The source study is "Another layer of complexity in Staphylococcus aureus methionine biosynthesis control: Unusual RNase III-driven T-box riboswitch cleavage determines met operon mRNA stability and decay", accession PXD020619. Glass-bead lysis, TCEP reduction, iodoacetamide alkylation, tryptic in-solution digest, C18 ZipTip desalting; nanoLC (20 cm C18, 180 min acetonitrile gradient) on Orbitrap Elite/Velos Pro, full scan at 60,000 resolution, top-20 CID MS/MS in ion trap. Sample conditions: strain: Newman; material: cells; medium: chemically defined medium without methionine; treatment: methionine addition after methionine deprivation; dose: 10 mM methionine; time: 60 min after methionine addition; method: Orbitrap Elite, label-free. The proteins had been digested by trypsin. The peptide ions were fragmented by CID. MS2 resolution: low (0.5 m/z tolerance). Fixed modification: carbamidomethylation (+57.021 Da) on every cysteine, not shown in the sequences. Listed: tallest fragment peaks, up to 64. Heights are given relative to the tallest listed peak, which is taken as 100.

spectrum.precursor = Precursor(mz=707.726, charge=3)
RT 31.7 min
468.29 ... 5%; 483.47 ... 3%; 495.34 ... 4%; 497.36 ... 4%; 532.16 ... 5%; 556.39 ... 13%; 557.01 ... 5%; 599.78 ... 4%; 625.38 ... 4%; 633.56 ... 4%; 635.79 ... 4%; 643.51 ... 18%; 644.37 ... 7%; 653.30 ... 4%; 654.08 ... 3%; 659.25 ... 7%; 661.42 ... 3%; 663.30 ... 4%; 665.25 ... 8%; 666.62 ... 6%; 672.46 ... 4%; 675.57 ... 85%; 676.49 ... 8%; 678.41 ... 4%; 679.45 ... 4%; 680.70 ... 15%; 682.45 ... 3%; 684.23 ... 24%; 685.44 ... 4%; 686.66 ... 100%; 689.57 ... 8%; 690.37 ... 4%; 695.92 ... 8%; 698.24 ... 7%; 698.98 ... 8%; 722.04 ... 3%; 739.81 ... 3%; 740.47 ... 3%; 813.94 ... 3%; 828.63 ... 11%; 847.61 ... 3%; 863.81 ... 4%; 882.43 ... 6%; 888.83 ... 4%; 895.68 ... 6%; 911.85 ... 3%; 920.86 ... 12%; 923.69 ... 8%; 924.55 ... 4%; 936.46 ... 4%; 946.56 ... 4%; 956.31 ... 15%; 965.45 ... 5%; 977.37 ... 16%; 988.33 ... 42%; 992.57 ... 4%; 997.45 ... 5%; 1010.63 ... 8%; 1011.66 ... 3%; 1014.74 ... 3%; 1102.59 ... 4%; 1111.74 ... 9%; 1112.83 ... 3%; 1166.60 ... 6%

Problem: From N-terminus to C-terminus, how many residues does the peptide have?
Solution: Length: 20 residues.

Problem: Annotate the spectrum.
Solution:
ion	m/z
b13(2+)	675.57
b19(2+)	988.33
y19(3+)	684.23
y6	643.51
y18(2+)	977.37
y10(2+)	556.39
y17(2+)	920.86
y8	828.63
y10	1111.74
b10	1010.63
y6 iso1	644.37
b5	495.34
y9	1014.74
b7-H2O	661.42
y10 iso1	1112.83
b10 iso1	1011.66
y13(2+)	722.04

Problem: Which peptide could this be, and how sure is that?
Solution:
1. APIGRPSPM(+15.99)SPWGKPTLGKK | 0.99

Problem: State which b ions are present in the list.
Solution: b5, b10, b13 and b19.

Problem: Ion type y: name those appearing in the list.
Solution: y6, y8, y9, y10, y13, y17, y18 and y19.